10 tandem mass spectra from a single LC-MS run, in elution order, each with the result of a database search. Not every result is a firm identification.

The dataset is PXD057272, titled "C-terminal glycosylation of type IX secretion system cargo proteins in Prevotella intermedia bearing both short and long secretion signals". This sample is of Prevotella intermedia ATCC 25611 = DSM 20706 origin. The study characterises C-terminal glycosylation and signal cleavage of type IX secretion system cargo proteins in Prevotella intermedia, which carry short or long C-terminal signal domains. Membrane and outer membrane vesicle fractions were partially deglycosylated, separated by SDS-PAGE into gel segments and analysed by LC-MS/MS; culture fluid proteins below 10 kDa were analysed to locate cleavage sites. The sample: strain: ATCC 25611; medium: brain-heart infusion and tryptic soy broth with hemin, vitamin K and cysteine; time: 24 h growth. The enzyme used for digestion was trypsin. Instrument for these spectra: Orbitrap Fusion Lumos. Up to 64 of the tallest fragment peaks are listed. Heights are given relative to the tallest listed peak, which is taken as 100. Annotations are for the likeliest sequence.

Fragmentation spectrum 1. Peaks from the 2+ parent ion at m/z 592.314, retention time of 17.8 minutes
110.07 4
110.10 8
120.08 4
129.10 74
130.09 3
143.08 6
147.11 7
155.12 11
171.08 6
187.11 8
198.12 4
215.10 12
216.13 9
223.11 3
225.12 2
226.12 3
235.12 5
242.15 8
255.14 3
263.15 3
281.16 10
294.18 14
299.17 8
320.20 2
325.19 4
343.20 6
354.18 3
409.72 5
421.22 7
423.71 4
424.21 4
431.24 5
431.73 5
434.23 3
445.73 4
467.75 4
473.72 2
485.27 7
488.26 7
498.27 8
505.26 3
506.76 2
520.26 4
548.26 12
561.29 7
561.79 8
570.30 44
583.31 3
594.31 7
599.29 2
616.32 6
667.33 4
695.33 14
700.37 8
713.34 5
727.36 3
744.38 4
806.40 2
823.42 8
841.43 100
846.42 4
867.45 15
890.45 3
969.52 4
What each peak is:
147.11 y(1) +K
294.18 y(2) +F
431.24 y(3) +H
488.26 y(4) +G
616.32 y(5) +Q
744.38 y(6) +Q
841.43 y(7) +P
421.22 y(7)++
969.52 y(8) +K
485.27 y(8)++
215.10 b(2) +(+26.02)-TS
343.20 b(3) +K
890.45 b(8)
445.73 b(8)++
129.10 y(1)-H2O
130.09 y(1)-NH3
599.29 y(5)-NH3
727.36 y(6)-NH3
325.19 b(3)-H2O
187.11 a(2)
583.31 precursor-H2O++
354.18 internal PQQ
548.26 internal PQQGH
695.33 internal PQQGHF
110.07 immonium H
120.08 immonium F
Possible identities:
1) (+26.02)-TSKPQQGHFK [85%]
2) another sequence or form [15%]
Calculated mass: 1182.6146 Da
Protein: Large ribosomal subunit protein uL3 (rplC, A0A0S3UJT6)

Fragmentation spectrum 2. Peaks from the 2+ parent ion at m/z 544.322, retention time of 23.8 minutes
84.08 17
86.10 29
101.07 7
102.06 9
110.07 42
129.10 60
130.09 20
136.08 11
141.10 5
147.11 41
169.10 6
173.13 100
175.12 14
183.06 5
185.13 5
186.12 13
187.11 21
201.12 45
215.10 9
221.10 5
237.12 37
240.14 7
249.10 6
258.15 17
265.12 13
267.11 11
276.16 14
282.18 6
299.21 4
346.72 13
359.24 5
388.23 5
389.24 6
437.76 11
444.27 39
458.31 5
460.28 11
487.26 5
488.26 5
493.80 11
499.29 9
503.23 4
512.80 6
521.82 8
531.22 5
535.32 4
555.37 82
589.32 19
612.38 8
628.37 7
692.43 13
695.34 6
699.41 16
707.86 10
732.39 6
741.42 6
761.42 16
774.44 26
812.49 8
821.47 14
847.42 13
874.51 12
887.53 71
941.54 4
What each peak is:
147.11 y(1) +K
276.16 y(2) +E
389.24 y(3) +I
460.28 y(4) +A
589.32 y(5) +E
774.44 y(6) +K(+57.02)
887.53 y(7) +L
444.27 y(7)++
493.80 y(8)++ +V
201.12 b(2) +TV
628.37 b(5) +LK(+57.02)E
699.41 b(6) +A
812.49 b(7) +I
941.54 b(8) +E
129.10 y(1)-H2O
130.09 y(1)-NH3
258.15 y(2)-H2O
173.13 a(2)
535.32 precursor-H2O++
185.13 internal AI
299.21 internal LK(+57.02)
499.29 internal LK(+57.02)EA
84.08 immonium K-NH3
86.10 immonium L/I
102.06 immonium E
Possible identities:
1) TVLK(+57.02)EAIEK [75%]
2) another sequence or form [25%]

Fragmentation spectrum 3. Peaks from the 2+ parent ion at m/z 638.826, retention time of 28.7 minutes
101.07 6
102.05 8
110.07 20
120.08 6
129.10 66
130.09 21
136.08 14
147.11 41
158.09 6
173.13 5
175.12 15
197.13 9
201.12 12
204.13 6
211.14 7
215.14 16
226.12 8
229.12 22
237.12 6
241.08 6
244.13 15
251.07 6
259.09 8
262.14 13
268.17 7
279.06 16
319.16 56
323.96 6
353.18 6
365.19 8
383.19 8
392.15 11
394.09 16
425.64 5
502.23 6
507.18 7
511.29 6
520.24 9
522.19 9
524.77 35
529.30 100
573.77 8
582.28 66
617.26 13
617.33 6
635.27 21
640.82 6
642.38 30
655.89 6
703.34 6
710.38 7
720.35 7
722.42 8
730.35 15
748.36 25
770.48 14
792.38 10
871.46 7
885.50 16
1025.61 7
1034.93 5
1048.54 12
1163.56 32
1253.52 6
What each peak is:
147.11 y(1) +K
262.14 y(2) +D
319.16 y(3) +G
529.30 y(5) +PI
642.38 y(6) +L
770.48 y(7) +K
885.50 y(8) +D
1048.54 y(9) +M(+31.99)
524.77 y(9)++
1163.56 y(10) +D
582.28 y(10)++
229.12 b(2) +ID
392.15 b(3) +M(+31.99)
507.18 b(4) +D
635.27 b(5) +K
748.36 b(6) +L
129.10 y(1)-H2O
130.09 y(1)-NH3
244.13 y(2)-H2O
511.29 y(5)-H2O
573.77 y(10)-NH3++
617.26 b(5)-H2O
730.35 b(6)-H2O
201.12 a(2)
211.14 internal LP
251.07 internal DM(+31.99)-CO
268.17 internal PIG
279.06 internal DM(+31.99)
383.19 internal PIGD
394.09 internal DM(+31.99)D
520.24 internal M(+31.99)DKL
522.19 internal DM(+31.99)DK
Possible identities:
1) IDM(+31.99)DKLPIGDK [90%]
Calculated mass: 1275.6381 Da
Protein: Phosphoribosylformylglycinamidine synthase (purL, A0A2G8IAN7)

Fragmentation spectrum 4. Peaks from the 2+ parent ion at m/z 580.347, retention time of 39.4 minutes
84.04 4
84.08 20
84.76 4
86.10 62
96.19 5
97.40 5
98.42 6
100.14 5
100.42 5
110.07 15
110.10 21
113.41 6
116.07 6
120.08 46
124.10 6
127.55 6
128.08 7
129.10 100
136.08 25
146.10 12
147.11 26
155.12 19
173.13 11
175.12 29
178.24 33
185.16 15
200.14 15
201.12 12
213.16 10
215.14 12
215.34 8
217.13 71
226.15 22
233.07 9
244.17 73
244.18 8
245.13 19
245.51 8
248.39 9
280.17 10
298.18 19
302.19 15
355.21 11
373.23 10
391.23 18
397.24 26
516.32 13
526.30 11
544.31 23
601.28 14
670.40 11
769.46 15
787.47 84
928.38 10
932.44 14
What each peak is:
147.11 y(1) +K
244.17 y(2) +P
391.23 y(3) +F
787.47 y(7)
245.13 b(2) +(+26.02)-AF
373.23 b(3) +K
670.40 b(6) +PTV
769.46 b(7) +V
129.10 y(1)-H2O
226.15 y(2)-H2O
355.21 b(3)-H2O
217.13 a(2)
280.17 internal PTV-H2O
298.18 internal PTV
397.24 internal PTVV
544.31 internal PTVVF
84.08 immonium K-NH3
120.08 immonium F
Possible identities:
1) (+26.02)-AFKPTVVFPK [80%]
2) another sequence or form [20%]

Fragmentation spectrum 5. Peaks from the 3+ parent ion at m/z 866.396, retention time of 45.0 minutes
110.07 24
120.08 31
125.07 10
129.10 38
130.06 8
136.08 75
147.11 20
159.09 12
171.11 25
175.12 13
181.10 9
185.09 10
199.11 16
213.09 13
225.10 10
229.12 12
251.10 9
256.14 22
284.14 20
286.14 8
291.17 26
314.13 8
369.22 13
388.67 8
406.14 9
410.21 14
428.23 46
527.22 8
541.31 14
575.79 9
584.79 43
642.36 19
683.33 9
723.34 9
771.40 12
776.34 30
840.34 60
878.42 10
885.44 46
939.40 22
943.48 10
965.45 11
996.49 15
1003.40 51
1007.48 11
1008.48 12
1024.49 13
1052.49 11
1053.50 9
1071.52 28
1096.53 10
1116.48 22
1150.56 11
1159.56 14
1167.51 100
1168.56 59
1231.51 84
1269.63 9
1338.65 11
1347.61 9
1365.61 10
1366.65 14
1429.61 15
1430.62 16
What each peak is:
147.11 y(1) +K
291.17 y(3) +SG
428.23 y(4) +H
541.31 y(5) +I
642.36 y(6) +T
771.40 y(7) +E
885.44 y(8) +N
1071.52 y(9) +W
584.79 y(10)++ +P
1269.63 y(11) +T
1096.53 y(18)++
406.14 b(3) +(-18.01)-EFM(+15.99)
840.34 b(6) +RYD
1003.40 b(7) +Y
1116.48 b(8) +I
1231.51 b(9) +D
1429.61 b(11) +PT
129.10 y(1)-H2O
410.21 y(4)-H2O
1053.50 y(9)-H2O
1150.56 y(10)-H2O
575.79 y(10)-H2O++
776.34 b(6)-CH4SO
939.40 b(7)-CH4SO
1052.49 b(8)-CH4SO
1167.51 b(9)-CH4SO
1365.61 b(11)-CH4SO
171.11 internal PT-CO
181.10 internal PT-H2O
185.09 internal DP-CO
199.11 internal PT
213.09 internal DP
225.10 internal HS
229.12 internal ID
256.14 internal PW-CO
284.14 internal PW
314.13 internal DPT
527.22 internal PWNE
110.07 immonium H
120.08 immonium F
136.08 immonium Y
159.09 immonium W
1430.62 b(11) isotope
Possible identities:
1) (-18.01)-EFM(+15.99)RYDYIDPTPWNETIHSGK [65%]
2) another sequence or form [35%]

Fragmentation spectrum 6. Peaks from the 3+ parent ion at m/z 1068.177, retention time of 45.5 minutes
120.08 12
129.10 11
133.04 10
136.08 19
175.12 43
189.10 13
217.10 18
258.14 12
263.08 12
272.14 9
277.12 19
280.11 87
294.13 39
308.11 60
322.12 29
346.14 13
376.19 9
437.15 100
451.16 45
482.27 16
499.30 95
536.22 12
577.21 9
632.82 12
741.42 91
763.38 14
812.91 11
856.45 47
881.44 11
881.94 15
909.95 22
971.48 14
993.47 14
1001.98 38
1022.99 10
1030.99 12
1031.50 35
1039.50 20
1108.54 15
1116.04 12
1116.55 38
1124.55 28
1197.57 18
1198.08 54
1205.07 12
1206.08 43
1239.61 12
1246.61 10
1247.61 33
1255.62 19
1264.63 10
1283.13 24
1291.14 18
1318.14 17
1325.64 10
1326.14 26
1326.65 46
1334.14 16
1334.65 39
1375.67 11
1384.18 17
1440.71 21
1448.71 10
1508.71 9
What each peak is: no assignments
Possible identities: none found

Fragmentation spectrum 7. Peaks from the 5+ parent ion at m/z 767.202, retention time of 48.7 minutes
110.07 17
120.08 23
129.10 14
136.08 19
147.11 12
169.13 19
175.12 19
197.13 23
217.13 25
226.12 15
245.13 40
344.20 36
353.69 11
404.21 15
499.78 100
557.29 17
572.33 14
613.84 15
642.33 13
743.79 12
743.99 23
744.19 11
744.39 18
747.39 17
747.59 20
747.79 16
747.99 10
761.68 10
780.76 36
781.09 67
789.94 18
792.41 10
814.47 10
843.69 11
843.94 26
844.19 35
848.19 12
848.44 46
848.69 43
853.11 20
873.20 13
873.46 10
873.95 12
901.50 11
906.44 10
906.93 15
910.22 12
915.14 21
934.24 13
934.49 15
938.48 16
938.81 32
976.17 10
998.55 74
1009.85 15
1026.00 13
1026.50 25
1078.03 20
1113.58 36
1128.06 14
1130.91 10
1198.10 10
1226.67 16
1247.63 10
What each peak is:
175.12 y(1) +R
572.33 y(4) +FHL
814.47 y(6) +NK
901.50 y(7) +S
998.55 y(8) +P
499.78 y(8)++
1113.58 y(9) +D
557.29 y(9)++
1226.67 y(10) +L
613.84 y(10)++
789.94 y(14)++
780.76 y(20)+++
938.48 y(25)+++
976.17 y(26)+++ +L
1009.85 y(27)+++ +T
747.39 y(33)^5
197.13 b(2) +VP
344.20 b(3) +F
642.33 b(17)+++
169.13 a(2)
217.13 internal PF-CO
226.12 internal PQ
245.13 internal PF
110.07 immonium H
120.08 immonium F
136.08 immonium Y
747.59 y(33)^5 isotope
747.79 y(33)^5 2nd isotope
747.99 y(33)^5 3rd isotope
781.09 y(20)+++ isotope
938.81 y(25)+++ isotope
Possible identities:
1) VPFVPQHTLAAN(+0.98)TDYRIDVDPAALLDPSNKFHLR [45%]
2) VPFVPQ(+0.98)HTLAANTDYRIDVDPAALLDPSNKFHLR [25%]
3) another sequence or form [30%]
The doubt is over which residue is modified.

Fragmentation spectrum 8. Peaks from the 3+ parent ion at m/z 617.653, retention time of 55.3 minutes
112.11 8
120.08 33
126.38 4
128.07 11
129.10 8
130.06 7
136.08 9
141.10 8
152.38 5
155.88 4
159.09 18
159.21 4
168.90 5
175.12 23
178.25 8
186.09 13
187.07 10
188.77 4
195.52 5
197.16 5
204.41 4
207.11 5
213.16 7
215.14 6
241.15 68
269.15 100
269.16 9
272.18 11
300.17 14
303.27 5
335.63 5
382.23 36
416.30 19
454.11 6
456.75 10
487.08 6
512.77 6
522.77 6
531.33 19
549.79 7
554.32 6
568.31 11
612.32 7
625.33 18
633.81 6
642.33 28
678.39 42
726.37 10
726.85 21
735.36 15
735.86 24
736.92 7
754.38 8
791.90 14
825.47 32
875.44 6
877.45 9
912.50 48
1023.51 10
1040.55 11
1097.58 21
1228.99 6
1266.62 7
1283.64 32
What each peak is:
175.12 y(1) +R
416.30 y(3) +IK
531.33 y(4) +D
678.39 y(5) +F
825.47 y(6) +F
912.50 y(7) +S
456.75 y(7)++
1040.55 y(8) +Q
1097.58 y(9) +G
1283.64 y(11) +GE
642.33 y(11)++
735.36 y(12)++ +W
791.90 y(13)++ +L
269.15 b(2) +(+26.02)-IE
382.23 b(3) +L
568.31 b(4) +W
625.33 b(5) +G
754.38 b(6) +E
1266.62 y(11)-NH3
633.81 y(11)-NH3++
726.37 y(12)-H2O++
726.85 y(12)-NH3++
112.11 a(1)
241.15 a(2)
186.09 internal GQ
187.07 internal GE
272.18 internal LW-CO
300.17 internal LW
120.08 immonium F
159.09 immonium W
735.86 y(12)++ isotope
Possible identities:
1) (+26.02)-IELWGEGQSFFDIKR [90%]
Calculated mass: 1849.9363 Da

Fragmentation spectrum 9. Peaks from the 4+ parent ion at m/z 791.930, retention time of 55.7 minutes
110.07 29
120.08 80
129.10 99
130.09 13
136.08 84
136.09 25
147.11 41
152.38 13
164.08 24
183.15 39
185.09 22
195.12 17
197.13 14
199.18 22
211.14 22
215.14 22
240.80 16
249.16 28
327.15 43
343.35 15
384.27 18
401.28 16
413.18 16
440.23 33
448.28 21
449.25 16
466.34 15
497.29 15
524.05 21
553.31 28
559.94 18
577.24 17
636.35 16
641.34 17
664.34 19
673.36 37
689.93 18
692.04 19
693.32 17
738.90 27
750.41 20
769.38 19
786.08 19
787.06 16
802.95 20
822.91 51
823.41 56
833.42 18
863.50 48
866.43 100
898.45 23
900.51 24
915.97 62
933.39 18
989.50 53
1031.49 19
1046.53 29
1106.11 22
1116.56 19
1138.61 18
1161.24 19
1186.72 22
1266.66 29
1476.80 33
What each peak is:
673.36 y(12)++
449.25 y(12)+++
822.91 y(15)++ +PSD
866.43 y(16)++ +S
915.97 y(17)++ +V
989.50 y(18)++ +F
750.41 b(7)
863.50 b(8) +I
1186.72 b(11) +PLI
664.34 y(12)-H2O++
110.07 immonium H
120.08 immonium F
823.41 y(15)++ isotope
Possible identities:
1) LSEHIGLIPLIFVSPSDISIIEGGSEERR via the M+1 peak [90%]
Calculated mass: 3162.6925 Da
Protein: DNA replication and repair protein RecF (recF, A0A0S3UIG7)

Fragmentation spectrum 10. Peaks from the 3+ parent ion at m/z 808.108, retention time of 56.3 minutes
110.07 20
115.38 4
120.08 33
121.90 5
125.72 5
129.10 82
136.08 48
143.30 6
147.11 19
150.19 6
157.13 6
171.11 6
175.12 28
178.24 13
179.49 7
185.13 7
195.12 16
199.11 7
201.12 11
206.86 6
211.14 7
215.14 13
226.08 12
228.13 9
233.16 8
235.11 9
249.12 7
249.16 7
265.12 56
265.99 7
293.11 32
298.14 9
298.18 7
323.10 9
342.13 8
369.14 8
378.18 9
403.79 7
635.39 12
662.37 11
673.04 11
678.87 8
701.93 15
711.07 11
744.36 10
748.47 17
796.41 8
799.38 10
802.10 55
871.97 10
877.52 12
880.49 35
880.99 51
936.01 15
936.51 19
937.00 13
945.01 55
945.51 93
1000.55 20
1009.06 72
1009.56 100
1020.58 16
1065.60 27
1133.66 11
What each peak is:
175.12 y(1) +R
635.39 y(5)
748.47 y(6) +L
877.52 y(7) +E
1020.58 y(8) +E(+14.02)
1133.66 y(9) +L
701.93 y(11)++ +RI
880.49 y(14)++ +NQD
945.01 y(15)++ +E
1009.06 y(16)++ +K
673.04 y(16)+++
1065.60 y(17)++ +I
293.11 b(2) +EY
871.97 y(14)-NH3++
936.01 y(15)-H2O++
1000.55 y(16)-NH3++
265.12 a(2)
802.10 precursor-H2O+++
201.12 internal SL
235.11 internal FS
120.08 immonium F
136.08 immonium Y
880.99 y(14)++ isotope
936.51 y(15)-H2O++ isotope
945.51 y(15)++ isotope
1009.56 y(16)++ isotope
Possible identities:
1) EYIKENQDRILE(+14.02)ELFSLIR [80%]
2) EYIKENQDRILEE(+14.02)LFSLIR [10%]
The doubt is over which residue is modified.